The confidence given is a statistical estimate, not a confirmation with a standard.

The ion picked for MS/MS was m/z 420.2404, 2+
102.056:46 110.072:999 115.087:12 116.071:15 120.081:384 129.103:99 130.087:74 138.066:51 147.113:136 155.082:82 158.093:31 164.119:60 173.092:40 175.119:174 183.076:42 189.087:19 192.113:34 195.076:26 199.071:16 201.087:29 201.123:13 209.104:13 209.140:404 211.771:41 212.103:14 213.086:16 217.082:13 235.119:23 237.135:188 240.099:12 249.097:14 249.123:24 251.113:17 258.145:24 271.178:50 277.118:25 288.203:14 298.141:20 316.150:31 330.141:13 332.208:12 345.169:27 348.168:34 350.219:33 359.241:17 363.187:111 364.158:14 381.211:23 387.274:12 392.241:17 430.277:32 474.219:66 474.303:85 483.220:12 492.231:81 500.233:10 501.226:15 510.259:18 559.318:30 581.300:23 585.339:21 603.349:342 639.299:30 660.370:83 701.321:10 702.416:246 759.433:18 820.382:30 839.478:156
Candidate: HVESVIR, probability 99%
Modifications: none | Theoretical neutral mass: 838.4661 Da | Intensity explained: 59% | Backbone bonds with an ion: 6 of 6 | Protein match: Uncharacterized protein YdcI (ydcI, O31489) | Residues: 21-27 | Protein's organism: Bacillus subtilis | Observed mass: 838.466 Da
Assignments: imm(H) = 110.072; a2 = 209.140; y5 = 603.349; y6 = 702.416; b2 = 237.135; y1 = 175.119; precursor = 839.478; y4 = 474.303; y2-NH3 = 271.178; imm(E) = 102.056; b3-H2O = 348.168; internal VES = 316.150; y1-NH3 = 158.093; y5-H2O = 585.339; internal VES-H2O = 298.141; internal ES-CO = 189.087; internal ES-H2O = 199.071; y2 = 288.203; internal ES = 217.082; y3 = 387.274

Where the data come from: The sample comes from Bacillus subtilis subsp. subtilis str. 168. Conditions of this sample: strain: 168. enzyme=trypsin. The mass spectrometer used for acquisition was Q Exactive.